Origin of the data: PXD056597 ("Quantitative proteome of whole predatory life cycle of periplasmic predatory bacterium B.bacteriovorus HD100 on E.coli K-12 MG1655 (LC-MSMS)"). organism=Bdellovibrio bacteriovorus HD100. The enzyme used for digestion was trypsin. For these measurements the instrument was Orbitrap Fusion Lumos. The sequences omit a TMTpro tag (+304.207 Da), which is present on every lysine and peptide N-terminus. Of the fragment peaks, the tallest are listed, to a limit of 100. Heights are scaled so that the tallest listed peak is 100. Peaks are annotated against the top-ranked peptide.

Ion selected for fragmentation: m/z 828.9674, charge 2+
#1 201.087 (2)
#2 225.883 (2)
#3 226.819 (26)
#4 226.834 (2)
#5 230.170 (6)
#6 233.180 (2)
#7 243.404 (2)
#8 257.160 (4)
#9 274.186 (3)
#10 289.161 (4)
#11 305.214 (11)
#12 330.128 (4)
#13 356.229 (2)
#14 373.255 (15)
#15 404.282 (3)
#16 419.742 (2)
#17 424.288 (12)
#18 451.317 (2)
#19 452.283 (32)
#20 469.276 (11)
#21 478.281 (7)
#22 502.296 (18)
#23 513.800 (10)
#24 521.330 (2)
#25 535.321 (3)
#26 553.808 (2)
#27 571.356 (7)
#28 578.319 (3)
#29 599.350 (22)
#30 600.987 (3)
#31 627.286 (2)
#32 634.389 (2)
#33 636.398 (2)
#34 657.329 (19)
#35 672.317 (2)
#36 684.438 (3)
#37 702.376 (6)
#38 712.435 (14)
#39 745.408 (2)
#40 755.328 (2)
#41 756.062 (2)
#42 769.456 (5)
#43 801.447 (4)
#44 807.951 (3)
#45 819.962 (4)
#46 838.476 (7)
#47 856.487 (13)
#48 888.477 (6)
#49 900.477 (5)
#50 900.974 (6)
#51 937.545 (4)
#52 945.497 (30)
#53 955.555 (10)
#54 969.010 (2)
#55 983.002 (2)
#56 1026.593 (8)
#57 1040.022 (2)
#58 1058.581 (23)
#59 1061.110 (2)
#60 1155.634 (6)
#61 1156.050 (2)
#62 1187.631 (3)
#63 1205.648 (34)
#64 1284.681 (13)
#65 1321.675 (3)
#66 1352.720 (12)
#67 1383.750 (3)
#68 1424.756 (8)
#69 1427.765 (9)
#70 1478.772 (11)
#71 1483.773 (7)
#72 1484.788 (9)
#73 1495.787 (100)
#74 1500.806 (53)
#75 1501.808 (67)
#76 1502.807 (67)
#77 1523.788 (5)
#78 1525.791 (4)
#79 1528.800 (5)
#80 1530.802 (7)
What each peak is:
| m/z | ion |
|---|---|
| 274.186 | y2 |
| 373.255 | y3 |
| 502.296 | y4 |
| 702.376 | y6 |
| 801.447 | y7 |
| 888.477 | y8 |
| 945.497 | y9 |
| 1058.581 | y10 |
| 1205.648 | y11 |
| 452.283 | b1 |
| 599.350 | b2 |
| 712.435 | b3 |
| 769.456 | b4 |
| 856.487 | b5 |
| 955.555 | b6 |
| 1026.593 | b7 |
| 1155.634 | b8 |
| 1284.681 | b9 |
| 1383.750 | b10 |
| 257.160 | y2-NH3 |
| 356.229 | y3-NH3 |
| 1187.631 | y11-H2O |
| 838.476 | b5-H2O |
| 937.545 | b6-H2O |
| 424.288 | a1 |
| 571.356 | a2 |
| 684.438 | a3 |
| 819.962 | prec-H2O 2+ |
| 330.128 | internal AEE |
| 305.214 | tag ion |
Best hit: FFLGSVAEEVVR
Estimated probability: 0.99
PTMs: only the fixed ones | Elemental formula: C71[13C]7H122N16[15N]2O21 | Calculated monoisotopic mass: 1655.9207 Da | Intensity explained: 39% | Cleavages seen: 10 of 11 | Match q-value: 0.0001 | Protein: Universal stress protein (Bd3193, Q6MIG5) | Organism: Bdellovibrio bacteriovorus | Stretches of unproven order: V11-R12